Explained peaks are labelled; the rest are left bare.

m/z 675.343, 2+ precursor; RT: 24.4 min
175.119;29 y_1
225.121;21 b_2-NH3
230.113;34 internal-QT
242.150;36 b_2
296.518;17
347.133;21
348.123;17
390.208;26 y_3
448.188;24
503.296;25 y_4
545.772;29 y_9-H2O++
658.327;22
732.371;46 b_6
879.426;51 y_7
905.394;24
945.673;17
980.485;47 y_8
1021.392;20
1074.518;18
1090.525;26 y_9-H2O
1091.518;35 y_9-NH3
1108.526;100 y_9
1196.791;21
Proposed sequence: LQQTFNDITNR
Est. probability: 99%
Other candidates: nothing close
PTMs: none
Calculated mass: 1348.6735 Da
Share of listed intensity explained: 71%
Backbone bonds with an ion: 7 of 10
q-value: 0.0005
Observed mass: 1348.671 Da
Order not fixed by the main ion series: L1-Q2, F5-N6, T9-N10

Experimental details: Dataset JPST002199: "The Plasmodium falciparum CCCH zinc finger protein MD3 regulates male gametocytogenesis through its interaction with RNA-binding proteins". Enzymatic digestion was performed using trypsin. Fragmentation: HCD.